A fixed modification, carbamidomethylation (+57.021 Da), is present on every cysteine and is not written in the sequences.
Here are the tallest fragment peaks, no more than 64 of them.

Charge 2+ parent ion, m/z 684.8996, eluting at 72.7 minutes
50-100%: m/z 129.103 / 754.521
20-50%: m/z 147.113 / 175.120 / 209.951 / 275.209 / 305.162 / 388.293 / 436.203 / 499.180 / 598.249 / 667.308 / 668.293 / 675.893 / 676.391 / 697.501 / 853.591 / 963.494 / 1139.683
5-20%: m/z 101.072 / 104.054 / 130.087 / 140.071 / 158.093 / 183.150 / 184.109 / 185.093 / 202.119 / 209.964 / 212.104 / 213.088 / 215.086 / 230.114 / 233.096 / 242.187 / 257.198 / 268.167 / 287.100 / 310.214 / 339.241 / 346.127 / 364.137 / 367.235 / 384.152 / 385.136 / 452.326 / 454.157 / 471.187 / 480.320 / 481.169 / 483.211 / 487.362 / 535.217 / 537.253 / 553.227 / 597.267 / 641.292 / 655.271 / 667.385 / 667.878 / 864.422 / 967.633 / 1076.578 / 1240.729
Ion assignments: 147.113: y1, 275.209: y2, 388.293: y3, 487.362: y4, 697.501: y6, 754.521: y7, 853.591: y8, 967.633: y9, 1139.683: y11, 1240.729: y12, 230.114: b2, 129.103: y1-H2O, 130.087: y1-NH3, 257.198: y2-H2O, 212.104: b2-H2O, 213.088: b2-NH3, 384.152: b4-H2O, 385.136: b4-NH3, 499.180: b5-NH3, 597.267: b6-H2O, 598.249: b6-NH3, 655.271: b7-NH3, 864.422: b9-H2O, 963.494: b10-H2O, 1076.578: b11-H2O, 101.072: a1, 202.119: a2, 675.893: precursor-H2O 2+, 676.391: precursor-NH3 2+, 242.187: internal-IK, 268.167: internal-GPI, 287.100: internal-GDN, 310.214: internal-PIV, 367.235: internal-VGPI
Ranking:
1. QTGDNVGPIVIKK	near certain, 99%
PTMs: none | Intensity explained: 64% | Bond coverage: 10 of 12 | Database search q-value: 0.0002 | Protein match: CDGSH iron-sulfur domain protein (Cisd, Q9VAM6) | Position in protein: 121-133 | Protein's organism: Drosophila melanogaster | Measured neutral mass: 1367.785 Da | Residues the ladder does not order: G3-D4, P8-I9

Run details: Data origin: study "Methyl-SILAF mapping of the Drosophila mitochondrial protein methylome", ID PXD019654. Sampled organism(s): Drosophila melanogaster. Proteolysis: trypsin. Dissociation method: HCD.